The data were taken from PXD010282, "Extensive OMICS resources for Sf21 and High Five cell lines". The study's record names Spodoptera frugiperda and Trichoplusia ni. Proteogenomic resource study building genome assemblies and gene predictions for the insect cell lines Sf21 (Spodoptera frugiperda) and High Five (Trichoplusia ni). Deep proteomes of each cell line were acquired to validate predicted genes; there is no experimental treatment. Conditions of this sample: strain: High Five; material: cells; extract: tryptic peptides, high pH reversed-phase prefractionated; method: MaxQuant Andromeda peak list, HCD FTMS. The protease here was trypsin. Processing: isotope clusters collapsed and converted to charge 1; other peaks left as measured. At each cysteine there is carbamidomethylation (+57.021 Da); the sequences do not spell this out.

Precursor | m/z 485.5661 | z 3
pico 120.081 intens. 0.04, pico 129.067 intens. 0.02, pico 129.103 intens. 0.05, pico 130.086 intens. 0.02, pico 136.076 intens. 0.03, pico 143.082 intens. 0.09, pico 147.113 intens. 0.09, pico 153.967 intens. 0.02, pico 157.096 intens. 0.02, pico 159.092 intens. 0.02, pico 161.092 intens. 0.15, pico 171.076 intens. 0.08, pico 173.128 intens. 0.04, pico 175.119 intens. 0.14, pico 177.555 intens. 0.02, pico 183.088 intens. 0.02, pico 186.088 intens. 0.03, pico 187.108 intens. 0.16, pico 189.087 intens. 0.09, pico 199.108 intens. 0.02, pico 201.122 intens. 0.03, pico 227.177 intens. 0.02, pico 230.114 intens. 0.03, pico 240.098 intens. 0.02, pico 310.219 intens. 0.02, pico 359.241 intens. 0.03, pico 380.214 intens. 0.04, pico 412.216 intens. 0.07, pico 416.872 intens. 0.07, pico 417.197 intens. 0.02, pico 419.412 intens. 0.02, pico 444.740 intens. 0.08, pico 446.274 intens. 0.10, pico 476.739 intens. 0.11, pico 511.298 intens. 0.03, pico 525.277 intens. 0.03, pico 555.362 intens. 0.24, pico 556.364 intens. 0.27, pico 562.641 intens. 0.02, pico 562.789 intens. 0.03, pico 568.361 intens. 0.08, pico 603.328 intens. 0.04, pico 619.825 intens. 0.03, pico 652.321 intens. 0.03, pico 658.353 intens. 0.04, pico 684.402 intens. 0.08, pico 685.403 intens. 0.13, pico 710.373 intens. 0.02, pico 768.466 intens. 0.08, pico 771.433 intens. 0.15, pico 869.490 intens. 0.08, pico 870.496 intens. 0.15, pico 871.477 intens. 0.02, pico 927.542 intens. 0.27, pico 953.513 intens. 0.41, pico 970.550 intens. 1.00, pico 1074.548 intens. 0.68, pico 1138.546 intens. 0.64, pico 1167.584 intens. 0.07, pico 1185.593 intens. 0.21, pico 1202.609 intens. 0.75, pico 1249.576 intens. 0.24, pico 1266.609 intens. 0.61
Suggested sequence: STQWERPTFM[Oxidation]R
P(correct): 0.99
Modifications: oxidation on M10
Calculated monoisotopic mass: 1453.6772 Da
Precursor error: -0.5 ppm
Matched intensity: 46%
Bonds covered: 5 of 10
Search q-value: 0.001
Taxon: Trichoplusia ni
Ion assignments:
pico 120.081 intens. 0.04 = imm(F), pico 129.067 intens. 0.02 = n/a, pico 129.103 intens. 0.05 = n/a, pico 130.086 intens. 0.02 = n/a, pico 136.076 intens. 0.03 = n/a, pico 143.082 intens. 0.09 = n/a, pico 147.113 intens. 0.09 = n/a, pico 153.967 intens. 0.02 = n/a, pico 157.096 intens. 0.02 = n/a, pico 159.092 intens. 0.02 = imm(W), pico 161.092 intens. 0.15 = a2, pico 171.076 intens. 0.08 = b2-H2O, pico 173.128 intens. 0.04 = n/a, pico 175.119 intens. 0.14 = y1, pico 177.555 intens. 0.02 = n/a, pico 183.088 intens. 0.02 = n/a, pico 186.088 intens. 0.03 = n/a, pico 187.108 intens. 0.16 = n/a, pico 189.087 intens. 0.09 = b2, pico 199.108 intens. 0.02 = n/a, pico 201.122 intens. 0.03 = n/a, pico 227.177 intens. 0.02 = n/a, pico 230.114 intens. 0.03 = n/a, pico 240.098 intens. 0.02 = n/a, pico 310.219 intens. 0.02 = n/a, pico 359.241 intens. 0.03 = n/a, pico 380.214 intens. 0.04 = y6-CH4SO++, pico 412.216 intens. 0.07 = y6++, pico 416.872 intens. 0.07 = n/a, pico 417.197 intens. 0.02 = n/a, pico 419.412 intens. 0.02 = n/a, pico 444.740 intens. 0.08 = y7-CH4SO++, pico 446.274 intens. 0.10 = n/a, pico 476.739 intens. 0.11 = y7++, pico 511.298 intens. 0.03 = n/a, pico 525.277 intens. 0.03 = n/a, pico 555.362 intens. 0.24 = n/a, pico 556.364 intens. 0.27 = n/a, pico 562.641 intens. 0.02 = n/a, pico 562.789 intens. 0.03 = n/a, pico 568.361 intens. 0.08 = n/a, pico 603.328 intens. 0.04 = y5-CH4SO, pico 619.825 intens. 0.03 = n/a, pico 652.321 intens. 0.03 = n/a, pico 658.353 intens. 0.04 = n/a, pico 684.402 intens. 0.08 = n/a, pico 685.403 intens. 0.13 = n/a, pico 710.373 intens. 0.02 = n/a, pico 768.466 intens. 0.08 = n/a, pico 771.433 intens. 0.15 = n/a, pico 869.490 intens. 0.08 = n/a, pico 870.496 intens. 0.15 = n/a, pico 871.477 intens. 0.02 = n/a, pico 927.542 intens. 0.27 = n/a, pico 953.513 intens. 0.41 = n/a, pico 970.550 intens. 1.00 = n/a, pico 1074.548 intens. 0.68 = y8-CH4SO, pico 1138.546 intens. 0.64 = y8, pico 1167.584 intens. 0.07 = n/a, pico 1185.593 intens. 0.21 = n/a, pico 1202.609 intens. 0.75 = y9-CH4SO, pico 1249.576 intens. 0.24 = y9-NH3, pico 1266.609 intens. 0.61 = y9